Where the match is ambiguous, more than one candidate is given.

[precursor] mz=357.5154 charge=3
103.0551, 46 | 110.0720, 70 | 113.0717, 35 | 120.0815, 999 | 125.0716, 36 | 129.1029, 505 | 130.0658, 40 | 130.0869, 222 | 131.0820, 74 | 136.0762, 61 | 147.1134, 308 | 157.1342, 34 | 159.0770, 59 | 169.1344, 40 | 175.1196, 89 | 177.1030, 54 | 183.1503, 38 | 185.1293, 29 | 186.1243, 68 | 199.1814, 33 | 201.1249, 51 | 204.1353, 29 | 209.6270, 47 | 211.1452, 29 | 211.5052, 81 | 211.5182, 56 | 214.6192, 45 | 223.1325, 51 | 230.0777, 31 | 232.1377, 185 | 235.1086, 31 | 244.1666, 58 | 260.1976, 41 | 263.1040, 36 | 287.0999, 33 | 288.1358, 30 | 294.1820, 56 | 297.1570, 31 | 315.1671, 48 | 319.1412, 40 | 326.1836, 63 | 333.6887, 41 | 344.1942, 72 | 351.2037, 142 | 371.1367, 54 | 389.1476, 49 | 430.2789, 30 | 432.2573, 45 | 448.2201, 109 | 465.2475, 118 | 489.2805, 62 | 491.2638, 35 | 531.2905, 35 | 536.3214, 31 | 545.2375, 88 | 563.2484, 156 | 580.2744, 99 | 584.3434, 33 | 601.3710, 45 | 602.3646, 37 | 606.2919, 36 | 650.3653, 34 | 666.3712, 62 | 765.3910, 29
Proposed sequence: GKGTFDNGFK
Conf.: very strong
Error: +4.8 ppm
Bonds covered: 7 of 9
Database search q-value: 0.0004
Source protein: Succinate--CoA ligase [GDP-forming] subunit beta, mitochondrial (ScsbetaG, Q9V470)
Position in protein: 77-86
Taxon: Drosophila melanogaster
Residues the ladder does not order: G1-K2, G3-T4
Peak labels: 113.0717 = b3-H2O 2+, 120.0815 = immonium F, 129.1029 = y1-H2O, 130.0869 = y1-NH3, 131.0820 = GT-CO internal, 147.1134 = y1, 159.0770 = GT internal, 186.1243 = b2, 230.0777 = DN internal, 235.1086 = FD-CO internal, 263.1040 = FD internal, 287.0999 = DNG internal, 294.1820 = y2, 319.1412 = NGF internal, 326.1836 = b4-H2O, 344.1942 = b4, 351.2037 = y3, 448.2201 = y4-NH3, 465.2475 = y4, 491.2638 = b5, 563.2484 = y5-NH3, 580.2744 = y5, 606.2919 = b6

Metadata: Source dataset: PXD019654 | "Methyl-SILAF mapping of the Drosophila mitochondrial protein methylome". Taxon: Drosophila melanogaster. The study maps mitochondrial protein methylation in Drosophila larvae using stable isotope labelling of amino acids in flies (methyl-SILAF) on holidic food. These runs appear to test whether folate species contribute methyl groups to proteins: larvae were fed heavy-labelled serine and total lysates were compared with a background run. Proteins were subjected to digestion with trypsin. Ion dissociation was performed by HCD.